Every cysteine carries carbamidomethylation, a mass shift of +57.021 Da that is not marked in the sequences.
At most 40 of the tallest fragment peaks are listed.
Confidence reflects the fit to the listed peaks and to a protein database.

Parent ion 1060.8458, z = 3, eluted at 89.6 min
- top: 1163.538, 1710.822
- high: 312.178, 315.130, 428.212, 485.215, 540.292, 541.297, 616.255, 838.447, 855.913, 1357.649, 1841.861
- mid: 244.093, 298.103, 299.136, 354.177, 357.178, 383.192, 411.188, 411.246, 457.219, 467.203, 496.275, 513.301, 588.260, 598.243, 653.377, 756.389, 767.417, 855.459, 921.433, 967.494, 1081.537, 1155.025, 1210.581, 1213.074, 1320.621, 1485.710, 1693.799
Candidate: ANELLSQVPNSWMPQQFENEANIEVHR 0.99
Modified residues: none
Formula: C138H210N40O45S
Calculated mass: 3179.5094 Da
Cleavages seen: 18 of 26
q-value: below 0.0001
Protein: Cysteine synthase (cysK, Q1DC00)
Position in protein: 127-153
Organism: Myxococcus xanthus
Precursor neutral mass: 3179.516 Da
Stretches of unproven order: A1-E3, S6-Q7, P9-W12, P14-Q15, H26-R27
Peaks accounted for: 312.178 [y2], 411.246 [y3], 540.292 [y4], 653.377 [y5], 767.417 [y6], 838.447 [y7], 967.494 [y8], 1081.537 [y9], 1210.581 [y10], 1357.649 [y11], 1485.710 [y12], 1710.822 [y14], 855.913 [y14²⁺], 1841.861 [y15], 921.433 [y15²⁺], 1163.538 [y19²⁺], 1213.074 [y20²⁺], 1320.621 [y22²⁺], 315.130 [b3], 428.212 [b4], 541.297 [b5], 756.389 [b7], 855.459 [b8], 1693.799 [y14-NH3], 1155.025 [y19-NH3²⁺], 298.103 [b3-NH3], 411.188 [b4-NH3], 513.301 [a5], 244.093 [int(NE)], 299.136 [int(PNS)], 354.177 [int(PQQ)], 357.178 [int(NEL)], 485.215 [int(PNSW)], 616.255 [int(PNSWM)]

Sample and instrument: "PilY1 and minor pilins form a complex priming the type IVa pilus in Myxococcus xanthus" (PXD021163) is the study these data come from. Material from Myxococcus xanthus DK 1622 was analysed. Enzymatic digestion was performed using trypsin. The data come from Q Exactive.